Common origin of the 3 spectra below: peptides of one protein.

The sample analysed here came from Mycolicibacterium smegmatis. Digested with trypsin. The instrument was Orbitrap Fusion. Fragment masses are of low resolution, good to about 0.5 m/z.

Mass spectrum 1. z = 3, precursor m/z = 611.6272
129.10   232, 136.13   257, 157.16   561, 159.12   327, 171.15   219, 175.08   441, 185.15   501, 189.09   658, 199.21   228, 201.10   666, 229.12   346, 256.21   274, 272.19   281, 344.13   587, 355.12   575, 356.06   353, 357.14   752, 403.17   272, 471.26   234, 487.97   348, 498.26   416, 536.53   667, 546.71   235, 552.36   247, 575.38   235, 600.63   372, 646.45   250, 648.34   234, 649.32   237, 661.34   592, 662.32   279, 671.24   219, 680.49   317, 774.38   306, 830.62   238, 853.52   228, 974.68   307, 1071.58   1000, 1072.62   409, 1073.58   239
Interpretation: MGVDIDMPSLIYHGER
How sure: secure, 99%
Assignments:
imm(Y): 136.13
y1-H2O: 157.16
b2-H2O: 171.15
y1: 175.08
b2: 189.09
y3-NH3: 344.13
b4: 403.17
y8^2: 487.97
y4: 498.26
y9^2: 536.53
y5: 661.34
y5 13C: 662.32
y6: 774.38
y9: 1071.58
y9 13C: 1072.62

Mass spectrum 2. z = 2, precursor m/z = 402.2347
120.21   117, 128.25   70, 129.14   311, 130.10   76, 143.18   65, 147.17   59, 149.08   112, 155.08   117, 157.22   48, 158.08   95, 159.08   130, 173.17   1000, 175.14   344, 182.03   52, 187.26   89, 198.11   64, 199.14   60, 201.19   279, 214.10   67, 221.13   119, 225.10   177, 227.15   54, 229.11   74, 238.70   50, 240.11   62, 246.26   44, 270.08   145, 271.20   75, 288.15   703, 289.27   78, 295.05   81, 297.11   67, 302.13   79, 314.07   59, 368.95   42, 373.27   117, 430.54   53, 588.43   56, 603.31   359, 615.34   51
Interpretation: TVSIDLR
How sure: probable, 85%
Close rivals: other, outside chance, 15%
Assignments:
y1-NH3: 158.08
a2: 173.17
y1: 175.14
b2: 201.19
b3-H2O: 270.08
y2 or b3: 288.15
y5^2: 302.13
a4: 373.27
y5: 603.31

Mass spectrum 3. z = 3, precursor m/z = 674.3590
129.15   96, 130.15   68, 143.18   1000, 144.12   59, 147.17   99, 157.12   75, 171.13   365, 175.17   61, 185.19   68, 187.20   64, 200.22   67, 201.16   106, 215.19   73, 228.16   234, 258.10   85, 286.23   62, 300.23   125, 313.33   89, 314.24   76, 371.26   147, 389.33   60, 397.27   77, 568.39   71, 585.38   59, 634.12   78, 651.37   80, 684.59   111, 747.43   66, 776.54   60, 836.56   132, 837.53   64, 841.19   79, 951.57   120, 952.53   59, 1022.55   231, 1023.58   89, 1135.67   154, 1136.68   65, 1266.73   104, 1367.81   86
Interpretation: AVGIEALTMLADGKFDIEK
How sure: secure, 99%
Assignments:
y1-H2O: 129.15
a2: 143.18
y1: 147.17
b2: 171.13
a3: 200.22
b3: 228.16
a4: 313.33
y3-H2O: 371.26
y3: 389.33
y10^2: 568.39
y11^2: 634.12
y5: 651.37
y12^2: 684.59
y14^2: 776.54
y7: 836.56
y7 13C: 837.53
y15^2: 841.19
y8: 951.57
y8 13C: 952.53
y9: 1022.55
y9 13C: 1023.58
y10: 1135.67
y10 13C: 1136.68
y11: 1266.73
y12: 1367.81

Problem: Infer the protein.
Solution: Putative S-adenosyl-L-methionine-dependent methyltransferase MSMEG_1479/MSMEI_1443 (MSMEG_1479, A0QSH3).

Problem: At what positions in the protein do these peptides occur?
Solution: AVGIEALTMLADGKFDIEK (48-66), TVSIDLR (155-161), MGVDIDMPSLIYHGER (238-253).

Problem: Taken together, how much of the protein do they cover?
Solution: 42/303 residues (14%).